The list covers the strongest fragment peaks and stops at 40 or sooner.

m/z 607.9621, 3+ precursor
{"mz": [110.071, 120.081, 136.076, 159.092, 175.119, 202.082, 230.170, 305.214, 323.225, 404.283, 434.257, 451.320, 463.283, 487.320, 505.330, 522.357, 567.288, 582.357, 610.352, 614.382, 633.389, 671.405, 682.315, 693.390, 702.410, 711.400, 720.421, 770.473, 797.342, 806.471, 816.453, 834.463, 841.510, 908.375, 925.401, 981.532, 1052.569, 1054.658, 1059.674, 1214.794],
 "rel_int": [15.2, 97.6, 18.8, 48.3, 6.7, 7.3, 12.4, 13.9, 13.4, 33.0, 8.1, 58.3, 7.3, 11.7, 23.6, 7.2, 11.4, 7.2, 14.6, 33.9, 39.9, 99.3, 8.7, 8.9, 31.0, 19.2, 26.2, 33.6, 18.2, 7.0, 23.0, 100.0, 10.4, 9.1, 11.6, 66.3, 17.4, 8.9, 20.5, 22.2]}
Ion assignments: F immonium = 120.081, Y immonium = 136.076, W immonium = 159.092, y1 = 175.119, intact tag = 305.214, b2 = 463.283, y4 = 567.288, a3 = 582.357, b3 = 610.352, y5 = 682.315, b4-H2O = 693.390, b4 = 711.400, y6 = 797.342, y7-NH3 = 908.375, y7 = 925.401
First choice: [TMTpro]-TGFTWQDDYTQR
Confidence: 99%
Competing matches: none
PTMs: a TMTpro tag on the N-terminus
Precursor mass error: -0.5 ppm
Intensity explained: 29%
Backbone bonds with an ion: 8 of 11
From protein: Receptor-type tyrosine-protein phosphatase N2 (Ptprn2, Q63475)
Location: 91-102
Order not shown by the fragments: T1-G2, Y9-Q11

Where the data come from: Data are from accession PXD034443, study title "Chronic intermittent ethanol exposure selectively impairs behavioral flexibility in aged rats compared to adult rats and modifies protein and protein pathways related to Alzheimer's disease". Sample: Rattus norvegicus. Digested with trypsin. Instrument: Q Exactive HF.